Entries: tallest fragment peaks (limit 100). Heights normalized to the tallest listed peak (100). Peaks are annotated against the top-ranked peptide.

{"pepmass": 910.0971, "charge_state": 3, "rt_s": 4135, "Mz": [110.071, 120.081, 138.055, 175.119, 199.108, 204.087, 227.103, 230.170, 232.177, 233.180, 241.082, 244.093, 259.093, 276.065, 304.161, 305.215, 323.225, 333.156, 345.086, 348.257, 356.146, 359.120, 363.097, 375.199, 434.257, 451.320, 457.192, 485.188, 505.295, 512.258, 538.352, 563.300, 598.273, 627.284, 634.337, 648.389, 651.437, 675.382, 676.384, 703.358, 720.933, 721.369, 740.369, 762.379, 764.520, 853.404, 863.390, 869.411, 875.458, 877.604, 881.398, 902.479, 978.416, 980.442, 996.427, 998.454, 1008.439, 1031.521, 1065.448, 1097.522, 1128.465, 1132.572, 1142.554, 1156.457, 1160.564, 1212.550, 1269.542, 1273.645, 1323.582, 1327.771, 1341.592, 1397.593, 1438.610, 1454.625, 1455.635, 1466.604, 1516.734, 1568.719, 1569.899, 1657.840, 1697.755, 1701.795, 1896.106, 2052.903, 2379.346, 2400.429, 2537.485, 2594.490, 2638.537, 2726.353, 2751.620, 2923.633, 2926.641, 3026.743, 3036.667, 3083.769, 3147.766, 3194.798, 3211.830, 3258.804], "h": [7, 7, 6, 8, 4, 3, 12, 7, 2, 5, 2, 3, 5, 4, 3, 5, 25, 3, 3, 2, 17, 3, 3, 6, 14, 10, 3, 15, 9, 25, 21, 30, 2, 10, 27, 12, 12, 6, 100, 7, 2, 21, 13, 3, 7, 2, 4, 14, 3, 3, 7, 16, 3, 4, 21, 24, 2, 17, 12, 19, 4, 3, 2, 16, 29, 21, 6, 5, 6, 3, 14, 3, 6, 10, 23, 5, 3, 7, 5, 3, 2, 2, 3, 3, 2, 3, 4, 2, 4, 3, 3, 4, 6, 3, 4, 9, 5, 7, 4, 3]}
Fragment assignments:
| m/z | ion |
|---|---|
| 676.38 | b3 |
| 563.30 | b2 |
| 1160.56 | b7 |
| 512.26 | y4 |
| 998.45 | y8 |
| 1455.64 | y12 |
| 1212.55 | y10 |
| 1097.52 | y9 |
| 356.15 | int(PEE) |
| 1031.52 | b6 |
| 902.48 | b5 |
| 485.19 | int(PEEE) |
| 1341.59 | y11 |
| 434.26 | b1 |
| 869.41 | y7 |
| 740.37 | y6 |
| 227.10 | int(PE) |
| 648.39 | a3 |
| 627.28 | y5 |
| 175.12 | y1 |
| 110.07 | imm(H) |
| 1568.72 | y13 |
| 1323.58 | y11-H2O |
| 375.20 | y3 |
| 1438.61 | y12-NH3 |
| 305.22 | whole tag |
| 259.09 | int(EE) |
| 1273.65 | b8 |
| 980.44 | y8-H2O |
| 199.11 | int(PE-CO) |
| 304.16 | y2 |
| 1516.73 | b10 |
| 359.12 | int(NED) |
| 2052.90 | y17 |
| 1132.57 | a7 |
| 244.09 | int(NE) |
| 1142.55 | b7-H2O |
| 1697.76 | y14 |
| 241.08 | int(EE-H2O) |
| 598.27 | int(PEEEL) |
Call: [TMTpro]-EEIPEEELNEDVEEIDHAER
ID confidence: secure
Molecular formula: C108[13C]7H179N27[15N]2O47 | Mass error: +0.4 ppm | Share of listed intensity explained: 58% | Bonds covered: 18 of 19 | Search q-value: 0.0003 | Source protein: Plasma membrane calcium-transporting ATPase 2 (Atp2b2, P11506) | Precursor neutral mass: 2727.269 Da

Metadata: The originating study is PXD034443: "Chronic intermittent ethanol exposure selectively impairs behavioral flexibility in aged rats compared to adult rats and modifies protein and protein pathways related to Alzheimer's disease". This one is from Rattus norvegicus. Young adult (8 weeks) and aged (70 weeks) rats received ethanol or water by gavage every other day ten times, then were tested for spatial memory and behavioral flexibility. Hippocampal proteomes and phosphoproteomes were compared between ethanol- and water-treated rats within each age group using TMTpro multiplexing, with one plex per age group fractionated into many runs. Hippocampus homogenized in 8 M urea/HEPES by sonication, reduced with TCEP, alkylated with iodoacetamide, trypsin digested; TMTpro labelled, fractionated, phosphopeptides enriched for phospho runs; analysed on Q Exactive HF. Experimental condition: material: hippocampus; time: aged (70 weeks old at start); tmt mix: ethanol gavage and water gavage rats; fraction: 15. The peptides result from digestion with trypsin. MS instrument: Q Exactive HF.